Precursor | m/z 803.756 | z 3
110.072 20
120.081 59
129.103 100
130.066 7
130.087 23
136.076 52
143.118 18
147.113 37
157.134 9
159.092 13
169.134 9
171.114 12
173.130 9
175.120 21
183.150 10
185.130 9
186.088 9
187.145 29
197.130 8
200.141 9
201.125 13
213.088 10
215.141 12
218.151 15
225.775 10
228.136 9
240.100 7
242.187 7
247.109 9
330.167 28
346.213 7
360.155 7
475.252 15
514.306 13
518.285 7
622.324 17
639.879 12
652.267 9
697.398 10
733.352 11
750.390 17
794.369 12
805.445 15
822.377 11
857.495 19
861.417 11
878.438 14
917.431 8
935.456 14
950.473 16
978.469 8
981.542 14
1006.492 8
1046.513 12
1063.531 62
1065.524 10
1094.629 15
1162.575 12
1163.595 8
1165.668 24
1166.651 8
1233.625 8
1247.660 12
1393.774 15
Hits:
  LKPDFYEGLLAVGQQQFEQAK: 0.99
Modifications: none
Molecular formula: C111H169N27O33
Calculated monoisotopic mass: 2408.2376 Da
Bond coverage: 13 of 20
Order not shown by the fragments: L1-K2, P3-G8, V12-G13
Peaks accounted for: 147.113 -> y1; 218.151 -> y2; 346.213 -> y3; 475.252 -> y4; 622.324 -> y5; 750.390 -> y6; 878.438 -> y7; 1006.492 -> y8; 1162.575 -> y10; 1233.625 -> y11; 242.187 -> b2; 950.473 -> b8; 1063.531 -> b9; 1247.660 -> b11; 129.103 -> y1-H2O; 130.087 -> y1-NH3; 200.141 -> y2-H2O; 201.125 -> y2-NH3; 733.352 -> y6-NH3; 861.417 -> y7-NH3; 1046.513 -> b9-NH3; 143.118 -> internal-GL-CO; 157.134 -> internal-LA-CO; 171.114 -> internal-GL; 185.130 -> internal-LA; 186.088 -> internal-GQ; 213.088 -> internal-PD; 228.136 -> internal-AVG; 360.155 -> internal-PDF; 652.267 -> internal-PDFYE; 120.081 -> imm F; 136.076 -> imm Y

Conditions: Proteins were digested with trypsin. The fragments were produced by HCD.